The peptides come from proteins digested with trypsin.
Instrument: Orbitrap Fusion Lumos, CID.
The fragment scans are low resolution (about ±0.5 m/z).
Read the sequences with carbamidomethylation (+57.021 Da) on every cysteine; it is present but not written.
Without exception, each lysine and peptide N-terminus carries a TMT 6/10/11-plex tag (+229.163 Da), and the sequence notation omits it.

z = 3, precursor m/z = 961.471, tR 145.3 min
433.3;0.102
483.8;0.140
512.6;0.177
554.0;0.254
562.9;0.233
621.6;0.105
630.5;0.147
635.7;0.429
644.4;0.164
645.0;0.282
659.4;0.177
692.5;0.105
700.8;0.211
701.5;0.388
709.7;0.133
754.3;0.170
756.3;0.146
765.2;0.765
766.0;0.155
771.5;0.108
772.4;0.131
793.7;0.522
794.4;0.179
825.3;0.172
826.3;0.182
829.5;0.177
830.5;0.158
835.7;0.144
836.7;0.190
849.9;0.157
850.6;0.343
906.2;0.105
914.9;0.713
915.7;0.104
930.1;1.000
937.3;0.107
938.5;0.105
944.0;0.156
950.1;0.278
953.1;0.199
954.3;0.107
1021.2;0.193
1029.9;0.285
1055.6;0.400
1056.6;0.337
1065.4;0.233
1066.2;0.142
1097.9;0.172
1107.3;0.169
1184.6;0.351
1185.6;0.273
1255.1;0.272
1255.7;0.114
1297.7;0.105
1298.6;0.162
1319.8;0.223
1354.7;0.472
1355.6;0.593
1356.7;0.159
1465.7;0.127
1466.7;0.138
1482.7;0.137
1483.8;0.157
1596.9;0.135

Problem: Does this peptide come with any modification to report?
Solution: None to report.

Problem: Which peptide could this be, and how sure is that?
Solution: AQTELGHGTYLQGLETEATYDEAR, confident

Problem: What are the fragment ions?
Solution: 483.8 is b7 2+ | 512.6 is b8 2+ | 562.9 is b9 2+ | 644.4 is b10 2+ | 659.4 is b4 | 754.3 is y6 | 765.2 is b12 2+ | 772.4 is b5 | 793.7 is b13 2+ | 825.3 is y7 | 829.5 is b6 | 849.9 is b14 2+ | 914.9 is b15 2+ | 937.3 is y8-NH3 | 1029.9 is b17 2+ | 1055.6 is y9 | 1056.6 is y9 isotope | 1065.4 is b18 2+ | 1184.6 is y10 | 1185.6 is y10 isotope | 1255.1 is b21 2+ | 1297.7 is y11 | 1354.7 is y12 or b23 2+ | 1482.7 is y13 | 1483.8 is y13 isotope